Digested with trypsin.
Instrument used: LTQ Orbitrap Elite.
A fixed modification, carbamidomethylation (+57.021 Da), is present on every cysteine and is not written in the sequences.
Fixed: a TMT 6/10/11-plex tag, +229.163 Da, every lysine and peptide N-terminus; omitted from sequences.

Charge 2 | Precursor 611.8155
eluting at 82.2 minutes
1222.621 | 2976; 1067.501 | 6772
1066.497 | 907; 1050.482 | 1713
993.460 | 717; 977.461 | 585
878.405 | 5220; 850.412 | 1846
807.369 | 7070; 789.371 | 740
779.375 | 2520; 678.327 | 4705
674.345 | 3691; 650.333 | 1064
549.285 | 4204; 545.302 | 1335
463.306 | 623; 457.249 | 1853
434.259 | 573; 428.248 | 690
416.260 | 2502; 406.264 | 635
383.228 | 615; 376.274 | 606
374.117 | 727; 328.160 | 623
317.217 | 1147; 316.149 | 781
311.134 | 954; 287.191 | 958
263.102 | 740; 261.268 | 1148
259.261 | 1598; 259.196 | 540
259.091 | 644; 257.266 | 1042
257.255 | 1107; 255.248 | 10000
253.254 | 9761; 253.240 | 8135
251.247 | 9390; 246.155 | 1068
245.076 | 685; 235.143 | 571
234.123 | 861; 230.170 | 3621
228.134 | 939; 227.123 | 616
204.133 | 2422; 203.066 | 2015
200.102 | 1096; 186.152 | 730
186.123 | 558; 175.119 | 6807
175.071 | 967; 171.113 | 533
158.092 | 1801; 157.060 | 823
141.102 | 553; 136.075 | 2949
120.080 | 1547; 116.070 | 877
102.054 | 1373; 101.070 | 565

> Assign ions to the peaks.
Imm-E (102.054) | Imm-F (120.080) | y1-NH3 (158.092) | y1 (175.119) | whole tag (230.170) | y2 (246.155) | a1 (259.196) | b1 (287.191) | int(DEE) (374.117) | a2 (406.264) | y4 (416.260) | b2 (434.259) | y5 (545.302) | b3 (549.285) | a4 (650.333) | y6 (674.345) | b4 (678.327) | a5 (779.375) | y7 (789.371) | b5 (807.369) | a6 (850.412) | b6 (878.405) | prec (1222.621)

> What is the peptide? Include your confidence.
GFDEEAVAR (prob. 0.99)

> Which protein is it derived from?
Uncharacterized protein (MGAL_10B082291, A0A8B6CDA2), residues 2 to 10.